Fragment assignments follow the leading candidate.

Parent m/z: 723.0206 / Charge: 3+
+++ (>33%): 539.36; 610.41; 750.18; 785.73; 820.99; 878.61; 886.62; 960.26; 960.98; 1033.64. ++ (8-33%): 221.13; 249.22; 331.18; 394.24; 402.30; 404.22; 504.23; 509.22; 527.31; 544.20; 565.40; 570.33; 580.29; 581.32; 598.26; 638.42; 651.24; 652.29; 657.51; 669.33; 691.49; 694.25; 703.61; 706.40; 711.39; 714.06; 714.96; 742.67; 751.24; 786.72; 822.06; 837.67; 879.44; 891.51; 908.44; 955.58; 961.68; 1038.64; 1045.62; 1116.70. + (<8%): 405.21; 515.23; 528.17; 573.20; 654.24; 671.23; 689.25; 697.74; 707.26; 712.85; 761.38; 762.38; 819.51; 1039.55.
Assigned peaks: y4 (404.22) | y7 (691.49) | y10²⁺ (515.23) | y11²⁺ (565.40) | y13²⁺ (657.51) | y15²⁺ (750.18) | y16²⁺ (785.73) | y17²⁺ (820.99) | y18²⁺ (878.61) | y19²⁺ (960.26) | b2 (249.22) | b4 (527.31) | b5 (598.26) | b6 (669.33) | b10 (1038.64) | y6-NH3 (573.20) | b3-H2O (394.24) | b4-H2O (509.22) | b6-H2O (651.24) | a2 (221.13) | b11²⁺ or a5 (570.33) | b5-H2O or y18-H2O³⁺ (580.29) | b4 M+1 (528.17) | b10 M+1 (1039.55)
Peptide call: FTYDAAGQLATVTHTADGATR (99%)
PTMs: none
Error: +2.7 ppm
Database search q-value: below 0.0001

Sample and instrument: Taxon: Cutibacterium granulosum DSM 20700. Enzyme used for proteolysis: trypsin. Spectra from Orbitrap Fusion Lumos, fragmentation method CID. The fragment scans are low resolution (about ±0.5 m/z).